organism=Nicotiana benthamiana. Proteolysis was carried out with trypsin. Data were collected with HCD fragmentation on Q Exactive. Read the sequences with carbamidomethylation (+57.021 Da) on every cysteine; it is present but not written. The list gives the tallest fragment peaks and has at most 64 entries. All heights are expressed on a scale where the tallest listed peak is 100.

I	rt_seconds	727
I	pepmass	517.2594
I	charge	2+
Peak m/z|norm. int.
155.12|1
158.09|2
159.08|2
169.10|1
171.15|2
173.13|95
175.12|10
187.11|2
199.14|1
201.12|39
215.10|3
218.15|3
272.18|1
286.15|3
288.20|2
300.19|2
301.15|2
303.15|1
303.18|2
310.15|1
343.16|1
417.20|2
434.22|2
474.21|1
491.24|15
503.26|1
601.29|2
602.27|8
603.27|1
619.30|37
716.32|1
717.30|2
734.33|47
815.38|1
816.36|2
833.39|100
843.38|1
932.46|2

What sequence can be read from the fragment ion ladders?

The precursor at m/z 517.2594 with charge 2+ has a neutral mass of 1032.504 Da.

y ladder as read from the C-terminus, with water plus a proton (19.018) as the base:
y1 175.12: +156.10 = R
y2 303.18: +128.06 = Q
y3 434.22: +131.04 = M
y4 491.24: +57.02 = G
y5 619.30: +128.06 = Q
y6 734.33: +115.03 = D
y7 833.39: +99.06 = V
y8 932.46: +99.07 = V
Final y -> MH+: 101.05 = T

b series, N-terminal residue first, counted from a proton (1.007):
b2 201.12: +200.11 = a gap (could be L/I + S, or T + V, in either order)
b3 300.19: +99.07 = V

The matching sequence is TVVDQGMQR, which has a calculated mass of 1032.502 Da.

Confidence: 99%
What each peak is: {"y1-NH3": 158.09, "internal VV-CO": 171.15, "a2": 173.13, "y1": 175.12, "internal VD-CO": 187.11, "internal VV": 199.14, "b2": 201.12, "internal VD": 215.10, "y2-NH3": 286.15, "b3": 300.19, "y2": 303.18, "y5(2+)": 310.15, "internal VDQ": 343.16, "y7(2+)": 417.20, "y3": 434.22, "y4-NH3": 474.21, "y4": 491.24, "y5-NH3": 602.27, "y5": 619.30, "y6-H2O": 716.32, "y6-NH3": 717.30, "y6": 734.33, "y7-H2O": 815.38, "y7-NH3": 816.36, "y7": 833.39, "y8": 932.46}